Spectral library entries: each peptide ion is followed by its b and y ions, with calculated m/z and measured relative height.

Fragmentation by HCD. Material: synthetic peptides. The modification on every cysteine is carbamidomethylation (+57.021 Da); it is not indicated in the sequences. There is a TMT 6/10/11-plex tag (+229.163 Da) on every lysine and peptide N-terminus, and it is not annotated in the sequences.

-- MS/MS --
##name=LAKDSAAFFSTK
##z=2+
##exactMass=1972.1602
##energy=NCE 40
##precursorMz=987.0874
pico 1630.92 intens. 4 = y11
pico 1559.88 intens. 3 = y10
pico 1496.85 intens. 6 = b10
pico 1409.82 intens. 12 = b9
pico 1262.75 intens. 27 = b8
pico 1202.63 intens. 15 = y9
pico 1115.68 intens. 42 = b7
pico 1087.60 intens. 41 = y8
pico 1044.65 intens. 43 = b6
pico 1000.57 intens. 10 = y7
pico 973.61 intens. 31 = b5
pico 929.53 intens. 22 = y6
pico 886.58 intens. 100 = b4
pico 858.49 intens. 27 = y5
pico 815.96 intens. 6 = y11(2+)
pico 780.45 intens. 2 = y10(2+)
pico 771.55 intens. 30 = b3
pico 711.42 intens. 37 = y4
pico 705.41 intens. 3 = b9(2+)
pico 631.88 intens. 10 = b8(2+)
pico 564.36 intens. 54 = y3
pico 558.34 intens. 18 = b7(2+)
pico 522.83 intens. 11 = b6(2+)
pico 477.32 intens. 36 = y2
pico 414.29 intens. 34 = b2
pico 376.28 intens. 65 = y1
pico 343.25 intens. 57 = b1

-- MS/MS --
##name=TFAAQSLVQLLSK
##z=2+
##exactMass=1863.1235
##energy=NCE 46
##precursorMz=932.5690
pico 1175.66 intens. 4 = b9
pico 1116.72 intens. 1 = y8
pico 1047.60 intens. 9 = b8
pico 948.54 intens. 16 = b7
pico 916.60 intens. 4 = y6
pico 835.45 intens. 46 = b6
pico 748.42 intens. 51 = b5
pico 689.48 intens. 12 = y4
pico 620.36 intens. 63 = b4
pico 576.39 intens. 23 = y3
pico 549.32 intens. 100 = b3
pico 478.29 intens. 85 = b2
pico 463.31 intens. 47 = y2
pico 376.28 intens. 36 = y1
pico 331.22 intens. 92 = b1

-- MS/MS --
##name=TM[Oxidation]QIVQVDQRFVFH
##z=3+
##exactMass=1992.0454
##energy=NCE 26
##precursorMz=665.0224
pico 1274.66 intens. 5 = y10
pico 1175.60 intens. 12 = y9
pico 1160.62 intens. 12 = b8
pico 1047.54 intens. 10 = y8
pico 948.47 intens. 13 = y7
pico 946.52 intens. 6 = b6
pico 919.50 intens. 75 = b13(2+)
pico 845.96 intens. 49 = b12(2+)
pico 833.44 intens. 7 = y6
pico 818.46 intens. 13 = b5
pico 796.43 intens. 9 = b11(2+)
pico 722.89 intens. 6 = b10(2+)
pico 719.40 intens. 20 = b4
pico 705.38 intens. 2 = y5
pico 637.84 intens. 6 = y10(2+)
pico 606.31 intens. 18 = b3
pico 588.30 intens. 6 = y9(2+)
pico 549.28 intens. 1 = y4
pico 524.27 intens. 4 = y8(2+)
pico 478.25 intens. 4 = b2
pico 474.74 intens. 2 = y7(2+)
pico 417.22 intens. 42 = y6(2+)
pico 402.21 intens. 2 = y3
pico 331.22 intens. 1 = b1
pico 303.15 intens. 33 = y2
pico 156.08 intens. 100 = y1

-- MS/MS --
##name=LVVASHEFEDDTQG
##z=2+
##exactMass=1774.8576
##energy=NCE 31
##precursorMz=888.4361
pico 1471.73 intens. 3 = b11
pico 1356.70 intens. 2 = b10
pico 1241.67 intens. 4 = b9
pico 1164.44 intens. 1 = y10
pico 1112.63 intens. 6 = b8
pico 1077.41 intens. 2 = y9
pico 965.56 intens. 20 = b7
pico 850.92 intens. 15 = b13(2+)
pico 836.52 intens. 14 = b6
pico 811.31 intens. 2 = y7
pico 786.89 intens. 28 = b12(2+)
pico 736.37 intens. 84 = b11(2+)
pico 699.46 intens. 35 = b5
pico 678.85 intens. 48 = b10(2+)
pico 664.24 intens. 1 = y6
pico 621.34 intens. 48 = b9(2+)
pico 612.43 intens. 22 = b4
pico 556.82 intens. 40 = b8(2+)
pico 541.39 intens. 17 = b3
pico 535.20 intens. 1 = y5
pico 483.28 intens. 100 = b7(2+)
pico 442.32 intens. 16 = b2
pico 343.25 intens. 15 = b1
pico 305.15 intens. 5 = y3
pico 204.10 intens. 7 = y2

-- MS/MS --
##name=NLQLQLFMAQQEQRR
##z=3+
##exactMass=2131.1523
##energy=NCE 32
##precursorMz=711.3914
pico 1673.89 intens. 7 = b12
pico 1306.67 intens. 7 = y10
pico 1288.73 intens. 10 = b9
pico 1217.69 intens. 10 = b8
pico 1193.58 intens. 7 = y9
pico 1086.65 intens. 33 = b7
pico 1046.52 intens. 10 = y8
pico 979.53 intens. 70 = b14(2+)
pico 939.58 intens. 67 = b6
pico 915.48 intens. 13 = y7
pico 894.98 intens. 53 = y14(2+)
pico 844.44 intens. 17 = y6
pico 838.44 intens. 47 = y13(2+)
pico 826.50 intens. 97 = b5
pico 774.41 intens. 27 = y12(2+)
pico 717.87 intens. 10 = y11(2+)
pico 716.38 intens. 7 = y5
pico 698.44 intens. 57 = b4
pico 653.84 intens. 13 = y10(2+)
pico 597.30 intens. 10 = y9(2+)
pico 588.32 intens. 3 = y4
pico 585.36 intens. 100 = b3
pico 523.76 intens. 10 = y8(2+)
pico 459.28 intens. 10 = y3
pico 458.24 intens. 10 = y7(2+)
pico 457.30 intens. 27 = b2
pico 422.72 intens. 7 = y6(2+)
pico 358.69 intens. 7 = y5(2+)
pico 344.21 intens. 40 = b1
pico 331.22 intens. 7 = y2
pico 230.14 intens. 73 = y3(2+)
pico 175.12 intens. 80 = y1

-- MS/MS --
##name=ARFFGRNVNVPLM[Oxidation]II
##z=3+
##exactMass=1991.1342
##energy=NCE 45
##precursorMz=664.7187
pico 808.47 intens. 4 = b5
pico 800.97 intens. 23 = b12(2+)
pico 744.43 intens. 31 = b11(2+)
pico 695.90 intens. 33 = b10(2+)
pico 694.89 intens. 7 = y12(2+)
pico 646.36 intens. 100 = b9(2+)
pico 602.36 intens. 2 = y5
pico 589.34 intens. 8 = b8(2+)
pico 539.81 intens. 11 = b7(2+)
pico 482.79 intens. 10 = b6(2+)
pico 457.31 intens. 8 = b2
pico 404.74 intens. 1 = b5(2+)
pico 392.22 intens. 1 = y3
pico 376.23 intens. 1 = b4(2+)
pico 301.21 intens. 6 = b1
pico 245.19 intens. 13 = y2
pico 229.16 intens. 8 = b2(2+)
pico 132.10 intens. 12 = y1

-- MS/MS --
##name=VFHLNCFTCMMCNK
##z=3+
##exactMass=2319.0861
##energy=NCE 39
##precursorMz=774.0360
pico 1320.58 intens. 4 = y8
pico 1173.51 intens. 16 = y7
pico 1147.59 intens. 2 = b7
pico 1072.46 intens. 20 = y6
pico 1000.52 intens. 4 = b6
pico 912.43 intens. 31 = y5
pico 840.49 intens. 22 = b5
pico 781.39 intens. 54 = y4
pico 726.45 intens. 30 = b4
pico 704.84 intens. 9 = b9(2+)
pico 650.35 intens. 87 = y3
pico 624.82 intens. 10 = b8(2+)
pico 613.37 intens. 100 = b3
pico 574.30 intens. 11 = b7(2+)
pico 500.77 intens. 69 = b6(2+)
pico 490.32 intens. 46 = y2
pico 476.31 intens. 68 = b2
pico 420.75 intens. 89 = b5(2+)
pico 376.28 intens. 96 = y1
pico 363.73 intens. 22 = b4(2+)
pico 329.24 intens. 28 = b1
pico 325.68 intens. 2 = y3(2+)
pico 307.19 intens. 62 = b3(2+)

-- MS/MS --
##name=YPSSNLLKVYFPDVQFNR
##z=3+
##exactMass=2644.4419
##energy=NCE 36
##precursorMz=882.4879
pico 1754.98 intens. 3 = y12
pico 1284.64 intens. 37 = y10
pico 1236.17 intens. 13 = b17(2+)
pico 1185.57 intens. 48 = y9
pico 1127.12 intens. 81 = y17(2+)
pico 1105.62 intens. 9 = b15(2+)
pico 1078.59 intens. 9 = y16(2+)
pico 1041.59 intens. 6 = b14(2+)
pico 1035.07 intens. 6 = y15(2+)
pico 1022.51 intens. 32 = y8
pico 1004.56 intens. 14 = b7
pico 992.05 intens. 41 = b13(2+)
pico 991.56 intens. 7 = y14(2+)
pico 934.54 intens. 9 = b12(2+)
pico 891.48 intens. 16 = b6
pico 886.01 intens. 29 = b11(2+)
pico 877.99 intens. 9 = y12(2+)
pico 875.44 intens. 49 = y7
pico 821.45 intens. 16 = y11(2+)
pico 812.48 intens. 43 = b10(2+)
pico 778.38 intens. 24 = y6
pico 730.95 intens. 44 = b9(2+)
pico 681.41 intens. 66 = b8(2+)
pico 664.35 intens. 37 = b4
pico 663.36 intens. 100 = y5
pico 577.32 intens. 6 = b3
pico 564.29 intens. 6 = y4
pico 490.29 intens. 3 = b2
pico 436.23 intens. 6 = y3
pico 393.23 intens. 98 = b1
pico 289.16 intens. 4 = y2
pico 175.12 intens. 29 = y1

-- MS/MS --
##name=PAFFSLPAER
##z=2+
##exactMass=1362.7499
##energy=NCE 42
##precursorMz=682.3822
pico 1037.54 intens. 10 = y9
pico 966.50 intens. 12 = y8
pico 892.51 intens. 19 = b6
pico 819.44 intens. 15 = y7
pico 779.43 intens. 54 = b5
pico 692.40 intens. 29 = b4
pico 672.37 intens. 13 = y6
pico 585.34 intens. 10 = y5
pico 545.33 intens. 40 = b3
pico 472.25 intens. 41 = y4
pico 398.26 intens. 43 = b2
pico 375.20 intens. 3 = y3
pico 327.22 intens. 4 = b1
pico 304.16 intens. 6 = y2
pico 175.12 intens. 100 = y1